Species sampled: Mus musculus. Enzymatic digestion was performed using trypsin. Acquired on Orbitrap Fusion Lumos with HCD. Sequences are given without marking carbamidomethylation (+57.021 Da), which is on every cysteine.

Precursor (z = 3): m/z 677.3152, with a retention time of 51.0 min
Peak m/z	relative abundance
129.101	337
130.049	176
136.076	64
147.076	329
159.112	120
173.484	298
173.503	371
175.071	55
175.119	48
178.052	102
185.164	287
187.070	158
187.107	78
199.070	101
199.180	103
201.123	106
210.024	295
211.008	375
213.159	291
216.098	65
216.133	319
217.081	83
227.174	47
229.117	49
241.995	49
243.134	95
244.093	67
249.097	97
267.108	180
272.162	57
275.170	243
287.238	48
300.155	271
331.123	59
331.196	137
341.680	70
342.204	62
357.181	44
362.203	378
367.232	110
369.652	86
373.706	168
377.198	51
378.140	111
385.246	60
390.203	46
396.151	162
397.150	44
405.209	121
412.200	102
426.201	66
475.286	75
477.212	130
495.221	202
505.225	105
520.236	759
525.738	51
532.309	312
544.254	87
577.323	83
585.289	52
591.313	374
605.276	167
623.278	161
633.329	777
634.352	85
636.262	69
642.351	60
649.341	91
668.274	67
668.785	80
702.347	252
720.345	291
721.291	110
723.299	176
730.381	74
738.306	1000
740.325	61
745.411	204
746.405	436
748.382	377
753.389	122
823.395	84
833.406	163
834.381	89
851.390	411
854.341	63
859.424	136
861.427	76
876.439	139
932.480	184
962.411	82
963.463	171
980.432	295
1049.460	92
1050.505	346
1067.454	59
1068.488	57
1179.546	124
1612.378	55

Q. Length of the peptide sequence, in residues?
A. Length: 18 residues.

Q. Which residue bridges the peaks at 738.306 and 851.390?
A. The step is 113.084; leucine or isoleucine (L/I) has residue mass 113.084 and matches it.

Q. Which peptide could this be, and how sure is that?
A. {"EHEVQDIESSQDTGLSKQ": "99%"}

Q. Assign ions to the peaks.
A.
y1-NH3+	130.049
y1+	147.076
b2-H2O+	249.097
b2+	267.108
int. TGL	272.162
y2+	275.170
int. SQD	331.123
y3+	362.203
b6++	369.652
b3-H2O+	378.140
b3+	396.151
b7++	426.201
y4+	475.286
b4-H2O+	477.212
b4+	495.221
y5+	532.309
b5+	623.278
b6+	738.306
y7+	748.382
a7+	823.395
b7+	851.390
y8+	876.439
b8-H2O+	962.411
y9+	963.463
b8+	980.432
b9-H2O+	1049.460
y10+	1050.505
b9+	1067.454
y11+	1179.546